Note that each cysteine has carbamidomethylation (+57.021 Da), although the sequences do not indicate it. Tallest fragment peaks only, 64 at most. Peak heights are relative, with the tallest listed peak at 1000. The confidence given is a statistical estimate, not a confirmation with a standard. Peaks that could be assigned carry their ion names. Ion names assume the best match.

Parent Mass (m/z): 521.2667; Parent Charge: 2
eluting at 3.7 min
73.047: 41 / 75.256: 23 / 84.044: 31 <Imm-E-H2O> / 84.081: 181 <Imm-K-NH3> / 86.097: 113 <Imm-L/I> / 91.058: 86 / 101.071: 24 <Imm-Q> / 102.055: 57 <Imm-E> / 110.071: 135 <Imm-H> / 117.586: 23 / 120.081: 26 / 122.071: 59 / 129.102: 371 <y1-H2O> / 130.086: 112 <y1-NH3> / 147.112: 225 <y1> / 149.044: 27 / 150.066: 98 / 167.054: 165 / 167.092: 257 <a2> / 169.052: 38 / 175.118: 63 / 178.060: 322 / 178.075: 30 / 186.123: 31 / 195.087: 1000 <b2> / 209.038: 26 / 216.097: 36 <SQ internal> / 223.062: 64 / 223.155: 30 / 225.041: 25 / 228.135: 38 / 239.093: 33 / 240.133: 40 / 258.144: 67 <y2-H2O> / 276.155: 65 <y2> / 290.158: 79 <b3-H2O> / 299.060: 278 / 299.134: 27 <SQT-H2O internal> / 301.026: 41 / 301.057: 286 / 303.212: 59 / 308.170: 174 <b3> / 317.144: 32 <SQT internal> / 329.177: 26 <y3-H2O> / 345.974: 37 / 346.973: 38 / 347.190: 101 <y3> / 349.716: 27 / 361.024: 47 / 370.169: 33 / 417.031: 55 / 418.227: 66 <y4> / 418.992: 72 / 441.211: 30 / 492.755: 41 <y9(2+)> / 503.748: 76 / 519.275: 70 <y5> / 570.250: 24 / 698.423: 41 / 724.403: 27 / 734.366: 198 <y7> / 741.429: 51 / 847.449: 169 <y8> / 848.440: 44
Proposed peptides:
  GHLSQTAAEK: 99%
Modified residues: none
Formula: C43H72N14O16
Error: -6.0 ppm
Share of listed intensity explained: 59%
Bonds covered: 8 of 9
Taxon: Nitrospira moscoviensis
Measured neutral mass: 1040.519 Da
Order taken from the database: S4-Q5

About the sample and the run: Biological source: Nitrospira moscoviensis. The peptides result from digestion with trypsin. Acquired on Q Exactive.